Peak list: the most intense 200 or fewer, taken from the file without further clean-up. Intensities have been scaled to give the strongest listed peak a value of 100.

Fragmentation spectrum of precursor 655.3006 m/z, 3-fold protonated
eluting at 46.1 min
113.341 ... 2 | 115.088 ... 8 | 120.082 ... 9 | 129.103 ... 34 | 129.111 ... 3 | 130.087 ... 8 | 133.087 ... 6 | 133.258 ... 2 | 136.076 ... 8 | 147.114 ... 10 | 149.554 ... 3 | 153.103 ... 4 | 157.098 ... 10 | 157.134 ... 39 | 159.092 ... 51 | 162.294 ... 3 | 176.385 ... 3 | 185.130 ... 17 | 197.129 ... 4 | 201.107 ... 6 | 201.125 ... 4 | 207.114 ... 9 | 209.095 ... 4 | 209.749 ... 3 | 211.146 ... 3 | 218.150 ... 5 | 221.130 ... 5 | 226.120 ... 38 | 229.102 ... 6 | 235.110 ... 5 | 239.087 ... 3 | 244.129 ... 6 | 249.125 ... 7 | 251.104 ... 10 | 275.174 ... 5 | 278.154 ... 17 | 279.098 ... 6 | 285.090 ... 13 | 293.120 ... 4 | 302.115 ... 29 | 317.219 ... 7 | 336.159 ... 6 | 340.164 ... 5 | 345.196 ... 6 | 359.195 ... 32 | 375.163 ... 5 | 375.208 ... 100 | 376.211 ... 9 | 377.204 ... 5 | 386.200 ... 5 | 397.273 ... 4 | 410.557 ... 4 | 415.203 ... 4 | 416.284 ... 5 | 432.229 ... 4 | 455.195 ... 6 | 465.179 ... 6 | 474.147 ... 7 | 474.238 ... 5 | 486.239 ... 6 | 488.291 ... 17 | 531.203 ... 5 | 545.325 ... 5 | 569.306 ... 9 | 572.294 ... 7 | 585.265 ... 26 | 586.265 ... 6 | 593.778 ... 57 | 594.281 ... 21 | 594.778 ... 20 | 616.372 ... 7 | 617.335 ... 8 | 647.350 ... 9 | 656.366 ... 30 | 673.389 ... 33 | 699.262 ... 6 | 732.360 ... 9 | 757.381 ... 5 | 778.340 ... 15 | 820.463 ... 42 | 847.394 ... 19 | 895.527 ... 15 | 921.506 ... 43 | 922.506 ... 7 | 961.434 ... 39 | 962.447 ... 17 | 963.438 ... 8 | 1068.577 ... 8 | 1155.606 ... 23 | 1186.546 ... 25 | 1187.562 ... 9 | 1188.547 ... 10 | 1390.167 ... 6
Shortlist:
1. ALWDYEPQNDDELPMK, probability 0.99
Mods: none; Molecular formula: C87H126N20O30S; Precursor error: +6.6 ppm; Matched intensity: 56%; Bonds covered: 11 of 15; Protein match: Apoptosis-stimulating of p53 protein 2 (TP53BP2, Q13625); Position in protein: 1064-1079; Order not shown by the fragments: A1-L2, W3-D4, Y5-E6, P7-Q8
Fragment annotation:
147.114 y1
278.154 y2
375.208 y3
488.291 y4
617.335 y5
732.360 y6
847.394 y7
961.434 y8
1186.546 y10
593.778 y10++
185.130 b2
486.239 b4
778.340 b6
129.103 y1-H2O
130.087 y1-NH3
585.265 y10-NH3++
157.134 a2
201.107 internal PM-CO
211.146 internal LP
226.120 internal PQ
229.102 internal PM
251.104 internal DY-CO
279.098 internal DY
302.115 internal WD
340.164 internal PQN
415.203 internal LWD
465.179 internal WDY
474.147 internal NDDE
699.262 internal PQNDDE
136.076 imm(Y)
159.092 imm(W)
376.211 y3 isotope
594.281 y10++ isotope
594.778 y10++ 2nd isotope

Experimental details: The sample material stems from Homo sapiens. Tandem mass spectra were obtained by HCD.